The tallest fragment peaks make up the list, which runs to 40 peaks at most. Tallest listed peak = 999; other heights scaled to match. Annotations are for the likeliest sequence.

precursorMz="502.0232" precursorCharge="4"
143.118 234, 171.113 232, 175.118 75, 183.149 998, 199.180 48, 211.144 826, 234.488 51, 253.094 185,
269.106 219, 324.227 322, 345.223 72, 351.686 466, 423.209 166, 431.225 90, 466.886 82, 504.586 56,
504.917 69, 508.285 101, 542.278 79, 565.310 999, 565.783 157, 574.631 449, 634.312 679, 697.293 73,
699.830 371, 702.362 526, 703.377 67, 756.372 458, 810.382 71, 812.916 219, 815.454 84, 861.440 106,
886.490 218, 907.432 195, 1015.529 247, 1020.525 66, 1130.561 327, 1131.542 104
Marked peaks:
* 175.118 = y1
* 345.223 = y3
* 508.285 = y4
* 565.310 = y5
* 702.362 = y6
* 351.686 = y6++
* 815.454 = y7
* 886.490 = y8
* 1015.529 = y9
* 1130.561 = y10
* 565.783 = y10++
* 634.312 = y11++
* 423.209 = y11+++
* 699.830 = y12++
* 466.886 = y12+++
* 756.372 = y13++
* 504.586 = y13+++
* 812.916 = y14++
* 542.278 = y14+++
* 861.440 = y15++
* 574.631 = y15+++
* 431.225 = y15++++
* 171.113 = b2
* 143.118 = a2
* 183.149 = internal IP-CO
* 211.144 = internal IP
* 253.094 = internal HD
* 269.106 = internal MH
* 324.227 = internal IPL
* 504.917 = y13+++ 13C
Best match: LGIPLLMHDEALHGYVAR [0.99]
Modified residues: none | Mass error: +1.1 ppm | Share of listed intensity explained: 93% | Backbone bonds with an ion: 15 of 17 | From protein: beta-glucosidase (CCNA_03149, A0A0H3CBJ4) | Protein positions: 152-169 | Observed mass: 2004.064 Da

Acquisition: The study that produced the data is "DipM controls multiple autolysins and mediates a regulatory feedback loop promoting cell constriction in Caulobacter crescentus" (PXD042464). The sample material stems from Caulobacter vibrioides. Experimental condition: strain: NA1000 derivative; material: cells; extract: anti-FLAG co-immunoprecipitation after formaldehyde crosslinking. Protease: trypsin. Data were collected with HCD fragmentation on Q Exactive Plus.